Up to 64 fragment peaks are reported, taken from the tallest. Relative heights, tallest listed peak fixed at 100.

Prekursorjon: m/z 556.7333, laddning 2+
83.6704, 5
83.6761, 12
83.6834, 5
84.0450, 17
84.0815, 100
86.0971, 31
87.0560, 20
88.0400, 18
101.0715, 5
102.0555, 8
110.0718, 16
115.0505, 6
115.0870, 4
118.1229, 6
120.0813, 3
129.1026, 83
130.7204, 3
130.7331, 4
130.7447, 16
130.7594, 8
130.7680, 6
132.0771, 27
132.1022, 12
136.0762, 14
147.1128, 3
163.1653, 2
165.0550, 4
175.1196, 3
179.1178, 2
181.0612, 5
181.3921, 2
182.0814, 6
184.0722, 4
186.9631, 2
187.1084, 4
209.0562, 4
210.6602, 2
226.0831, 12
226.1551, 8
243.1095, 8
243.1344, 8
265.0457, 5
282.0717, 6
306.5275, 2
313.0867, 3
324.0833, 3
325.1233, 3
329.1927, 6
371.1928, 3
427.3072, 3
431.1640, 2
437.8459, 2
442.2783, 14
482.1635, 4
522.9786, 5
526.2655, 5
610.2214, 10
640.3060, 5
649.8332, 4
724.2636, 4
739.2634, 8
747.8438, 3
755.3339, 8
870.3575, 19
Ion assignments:
132.1022	y1 +L
526.2655	y4 +HQE
640.3060	y5 +N
755.3339	y6 +D
870.3575	y7 +D
243.1095	b2 +NQ
724.2636	b6
243.1344	y2-H2O
371.1928	y3-H2O
226.0831	b2-NH3
87.0560	a1
482.1635	internal-DDNH
84.0450	imm. E-H2O
86.0971	imm. L/I
88.0400	imm. D
101.0715	imm. Q
102.0555	imm. E
110.0718	imm. H
Interpretation: NQDDNHQEL
Match confidence: confident, 99%
Modified residues: none | Formula: C43H65N15O20 | Monoisotopic mass: 1111.4530 Da | Mass error: -0.9 ppm | Matched intensity: 32% | Bond coverage: 6 of 8 | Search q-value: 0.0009 | Source protein: Vacuolar protein sorting-associated protein 16 homolog (VPS16, Q9H269) | Position in protein: 621-629 | Stretches of unproven order: N1-Q2, Q7-E8

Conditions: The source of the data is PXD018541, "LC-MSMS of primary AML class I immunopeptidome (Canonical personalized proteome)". The sample under study is from Homo sapiens. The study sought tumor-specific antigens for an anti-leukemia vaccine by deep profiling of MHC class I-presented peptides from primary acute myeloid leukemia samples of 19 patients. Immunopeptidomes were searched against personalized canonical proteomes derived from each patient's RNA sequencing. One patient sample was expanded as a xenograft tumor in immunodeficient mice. The sample: material: leukemic blasts; clinical group: acute myeloid leukemia; extract: MHC class I peptides. Enzyme field: none; sample not digested. The measurements were made on Q Exactive HF.